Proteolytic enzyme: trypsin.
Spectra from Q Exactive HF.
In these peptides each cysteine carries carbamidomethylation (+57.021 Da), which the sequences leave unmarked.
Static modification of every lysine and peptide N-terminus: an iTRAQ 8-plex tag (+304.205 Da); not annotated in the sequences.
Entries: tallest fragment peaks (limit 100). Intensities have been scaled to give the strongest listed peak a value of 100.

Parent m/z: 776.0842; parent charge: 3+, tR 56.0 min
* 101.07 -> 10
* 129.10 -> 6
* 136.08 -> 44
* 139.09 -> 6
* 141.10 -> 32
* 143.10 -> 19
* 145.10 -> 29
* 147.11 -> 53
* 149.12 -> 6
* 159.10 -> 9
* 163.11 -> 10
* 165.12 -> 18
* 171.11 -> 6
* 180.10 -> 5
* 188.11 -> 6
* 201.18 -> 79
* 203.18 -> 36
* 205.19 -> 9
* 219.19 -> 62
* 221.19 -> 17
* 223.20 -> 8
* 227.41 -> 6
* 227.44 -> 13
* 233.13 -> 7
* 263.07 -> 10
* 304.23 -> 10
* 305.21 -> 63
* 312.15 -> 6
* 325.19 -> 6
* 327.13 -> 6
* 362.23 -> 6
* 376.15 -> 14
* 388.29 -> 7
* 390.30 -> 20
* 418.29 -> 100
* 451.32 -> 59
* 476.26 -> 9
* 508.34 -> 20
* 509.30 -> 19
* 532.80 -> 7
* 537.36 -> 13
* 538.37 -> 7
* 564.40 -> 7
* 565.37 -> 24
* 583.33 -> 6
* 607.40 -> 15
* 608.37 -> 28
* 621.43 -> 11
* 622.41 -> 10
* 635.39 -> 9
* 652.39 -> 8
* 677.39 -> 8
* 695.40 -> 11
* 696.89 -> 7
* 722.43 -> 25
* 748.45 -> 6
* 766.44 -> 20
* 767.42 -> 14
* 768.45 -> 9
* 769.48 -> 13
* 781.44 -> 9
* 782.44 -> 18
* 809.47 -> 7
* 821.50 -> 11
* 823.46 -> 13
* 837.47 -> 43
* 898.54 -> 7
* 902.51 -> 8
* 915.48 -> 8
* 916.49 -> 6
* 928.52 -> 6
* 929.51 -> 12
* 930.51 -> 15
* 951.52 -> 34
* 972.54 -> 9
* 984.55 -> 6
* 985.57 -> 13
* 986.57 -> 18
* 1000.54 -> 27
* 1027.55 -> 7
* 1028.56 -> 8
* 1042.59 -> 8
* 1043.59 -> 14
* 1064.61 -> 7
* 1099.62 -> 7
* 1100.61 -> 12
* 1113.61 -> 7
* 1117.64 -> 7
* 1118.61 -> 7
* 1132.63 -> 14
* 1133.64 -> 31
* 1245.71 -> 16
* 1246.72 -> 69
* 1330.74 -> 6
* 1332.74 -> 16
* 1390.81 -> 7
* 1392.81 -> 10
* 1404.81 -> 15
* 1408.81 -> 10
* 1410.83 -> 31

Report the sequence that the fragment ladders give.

Converting the precursor at m/z 776.0842 (3+) to neutral mass gives 2325.231 Da.

y-ion series, C-terminus onward, starting at 19.018 (water plus a proton):
y1 451.32: +432.30 = K(+304.21)
y2 564.40: +113.08 = L/I
y4 781.44: +217.04 = maybe C(+57.02) + G; order not shown
Gap from the last y ion to MH+: 1544.80 = a gap, left open

b ladder as read from the N-terminus, with a proton (1.007) as the base:
b1 418.29: +417.28 = L/I with the terminal +304.21
b2 565.37: +147.08 = F
b3 652.39: +87.02 = S
b4 766.44: +114.05 = N
b5 837.47: +71.03 = A
b6 1000.54: +163.07 = Y
b7 1113.61: +113.07 = L/I

Given the precursor mass, the b ion at 1113.61 and the y ion at 781.44 break bonds that are 432.20 apart: a gap, left open

Sequence with mass gaps: LFSNAYL{432.20}{217.04}LK. L stands for leucine or isoleucine, which have the same mass.

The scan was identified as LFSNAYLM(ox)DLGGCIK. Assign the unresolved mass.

432.20: M(ox)DLG, 432.168 by calculation
217.04: GC(cam), 217.052 by calculation
Whole peptide: calculated 2325.232 Da, measured 2325.231.

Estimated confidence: 99%
Ion assignments:
| m/z | ion |
|---|---|
| 136.08 | immonium Y |
| 305.21 | tag ion |
| 376.15 | int(LM(ox)D) |
| 390.30 | a1 |
| 418.29 | b1 |
| 451.32 | y1 |
| 537.36 | a2 |
| 564.40 | y2 |
| 565.37 | b2 |
| 652.39 | b3 |
| 766.44 | b4 |
| 781.44 | y4 |
| 837.47 | b5 |
| 972.54 | a6 |
| 1000.54 | b6 |
| 1113.61 | b7 |